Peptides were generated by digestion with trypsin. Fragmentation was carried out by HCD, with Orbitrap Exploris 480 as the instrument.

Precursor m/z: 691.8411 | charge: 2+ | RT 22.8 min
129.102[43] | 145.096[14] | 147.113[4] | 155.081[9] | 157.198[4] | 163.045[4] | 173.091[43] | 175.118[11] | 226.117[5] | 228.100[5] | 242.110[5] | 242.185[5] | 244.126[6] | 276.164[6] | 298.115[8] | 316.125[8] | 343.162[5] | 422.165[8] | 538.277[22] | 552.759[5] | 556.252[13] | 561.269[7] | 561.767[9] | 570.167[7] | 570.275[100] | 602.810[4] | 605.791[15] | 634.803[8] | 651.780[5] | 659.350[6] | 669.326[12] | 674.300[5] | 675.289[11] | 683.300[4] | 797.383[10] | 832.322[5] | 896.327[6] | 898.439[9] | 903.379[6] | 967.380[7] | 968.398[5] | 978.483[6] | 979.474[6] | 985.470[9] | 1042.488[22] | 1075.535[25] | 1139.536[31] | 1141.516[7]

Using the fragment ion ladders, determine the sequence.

For precursor m/z 691.8411 and charge 2+: neutral mass 1381.668 Da.

With water plus a proton (19.018) as the starting point, the y ladder from the C-terminus reads:
y1 175.118: +156.100 = R
y? 556.252: +381.134 = a gap (residues unknown)
y? 669.326: +113.074 = L/I
y? 797.383: +128.057 = Q
y? 898.439: +101.056 = T
y? 985.470: +87.031 = S
y? 1042.488: +57.018 = G
y? 1139.536: +97.048 = P
Remainder from the last y ion to MH+: 243.14 = possibly D + K, or R + S

b series from the N-terminal end, starting value H+ (1.007):
b2 173.091: +172.084 = possibly A + T
b3 244.126: +71.035 = A

Together the steps give <gap 172.084>APGSTQL<gap 381.134>R, with each open stretch written as its mass. Read L as L or I.

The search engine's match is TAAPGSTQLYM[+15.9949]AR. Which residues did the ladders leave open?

The gap of 172.084 is TA, calculated 172.085.
The gap of 381.134 is YM[+15.9949]A, calculated 381.136.
Whole peptide: calculated 1381.666 Da, measured 1381.668.

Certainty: 99%
Assigned peaks:
175.118 y1
556.252 y4
669.326 y5
797.383 y6
898.439 y7
985.470 y8
1042.488 y9
1139.536 y10
570.275 y10 2+
605.791 y11 2+
173.091 b2
244.126 b3
538.277 y10-CH4SO 2+
561.269 y10-H2O 2+
561.767 y10-NH3 2+
155.081 b2-H2O
226.117 b3-H2O
145.096 a2
242.110 int PGS